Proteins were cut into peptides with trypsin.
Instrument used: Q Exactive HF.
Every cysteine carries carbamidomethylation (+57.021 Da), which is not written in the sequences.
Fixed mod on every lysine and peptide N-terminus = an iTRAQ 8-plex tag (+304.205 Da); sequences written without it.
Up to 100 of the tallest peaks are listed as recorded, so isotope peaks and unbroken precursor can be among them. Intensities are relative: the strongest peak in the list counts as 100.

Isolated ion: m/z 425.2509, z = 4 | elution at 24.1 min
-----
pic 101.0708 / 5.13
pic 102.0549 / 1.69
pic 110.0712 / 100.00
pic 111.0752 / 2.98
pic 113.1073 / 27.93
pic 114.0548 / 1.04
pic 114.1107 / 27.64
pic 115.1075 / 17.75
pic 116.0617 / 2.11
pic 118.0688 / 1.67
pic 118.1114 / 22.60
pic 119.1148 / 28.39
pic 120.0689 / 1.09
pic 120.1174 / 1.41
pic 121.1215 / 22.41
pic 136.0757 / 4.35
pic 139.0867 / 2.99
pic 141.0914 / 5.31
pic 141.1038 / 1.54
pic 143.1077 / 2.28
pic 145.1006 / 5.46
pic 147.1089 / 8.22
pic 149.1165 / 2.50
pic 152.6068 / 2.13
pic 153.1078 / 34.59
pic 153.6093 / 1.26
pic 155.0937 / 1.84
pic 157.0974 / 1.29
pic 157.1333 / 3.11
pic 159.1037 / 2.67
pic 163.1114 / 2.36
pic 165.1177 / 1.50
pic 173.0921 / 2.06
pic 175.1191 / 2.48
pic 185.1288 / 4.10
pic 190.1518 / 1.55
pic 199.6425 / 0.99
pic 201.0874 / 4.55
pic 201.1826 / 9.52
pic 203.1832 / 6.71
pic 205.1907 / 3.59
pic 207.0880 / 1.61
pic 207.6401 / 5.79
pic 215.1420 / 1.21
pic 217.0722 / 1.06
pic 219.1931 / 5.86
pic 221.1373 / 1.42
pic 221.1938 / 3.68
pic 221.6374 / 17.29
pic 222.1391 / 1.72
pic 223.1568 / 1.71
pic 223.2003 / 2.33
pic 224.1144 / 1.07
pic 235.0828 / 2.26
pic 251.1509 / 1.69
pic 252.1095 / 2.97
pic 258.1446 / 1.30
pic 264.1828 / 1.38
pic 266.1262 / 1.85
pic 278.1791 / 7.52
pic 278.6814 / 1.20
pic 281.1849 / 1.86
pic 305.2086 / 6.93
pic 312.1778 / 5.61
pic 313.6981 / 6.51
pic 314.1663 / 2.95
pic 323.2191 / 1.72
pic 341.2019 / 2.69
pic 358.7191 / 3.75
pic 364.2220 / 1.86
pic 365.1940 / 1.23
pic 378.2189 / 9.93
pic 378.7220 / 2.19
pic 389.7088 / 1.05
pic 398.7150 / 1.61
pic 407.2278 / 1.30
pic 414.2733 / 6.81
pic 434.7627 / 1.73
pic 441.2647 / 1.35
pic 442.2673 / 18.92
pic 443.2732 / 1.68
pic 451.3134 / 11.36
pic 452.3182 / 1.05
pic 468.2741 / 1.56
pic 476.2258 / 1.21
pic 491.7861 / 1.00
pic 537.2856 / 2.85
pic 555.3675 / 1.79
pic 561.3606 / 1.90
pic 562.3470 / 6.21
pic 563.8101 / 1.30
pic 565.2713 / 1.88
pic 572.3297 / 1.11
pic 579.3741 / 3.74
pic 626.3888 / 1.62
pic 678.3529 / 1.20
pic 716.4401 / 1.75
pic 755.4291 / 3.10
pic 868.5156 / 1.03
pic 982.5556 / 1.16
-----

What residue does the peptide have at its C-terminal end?
Residue: lysine (K).

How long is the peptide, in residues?
Residues: 9.

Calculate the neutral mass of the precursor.
Multiplying (m/z − 1.00728) by 4 gives a neutral mass of 1696.974 Da.

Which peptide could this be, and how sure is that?
1. HLAELNHQK: confident, 99%

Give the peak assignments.
101.0708: imm. Q; 102.0549: imm. E; 110.0712: imm. H; 111.0752: imm. H iso1; 113.1073: tag reporter; 114.1107: tag reporter; 115.1075: tag reporter; 118.1114: tag reporter; 119.1148: tag reporter; 120.1174: tag reporter; 121.1215: tag reporter; 157.1333: internal-LA-CO; 173.0921: internal-AE-CO; 185.1288: internal-LA; 201.0874: internal-AE; 221.6374: b1++; 222.1391: b1++ iso1; 224.1144: internal-NH-CO; 252.1095: internal-NH; 278.1791: b2++; 278.6814: b2++ iso1; 305.2086: tag ion; 313.6981: b3++; 314.1663: internal-LAE; 358.7191: y3++; 365.1940: internal-LNH; 378.2189: b4++; 378.7220: b4++ iso1; 407.2278: y4-NH3++; 414.2733: a1; 434.7627: b5++; 442.2673: b1; 443.2732: b1 iso1; 451.3134: y1; 452.3182: y1 iso1; 491.7861: b6++; 561.3606: y2-H2O; 562.3470: y2-NH3; 563.8101: y7-NH3++; 572.3297: y7++; 579.3741: y2; 626.3888: b3; 716.4401: y3; 755.4291: b4; 868.5156: b5; 982.5556: b6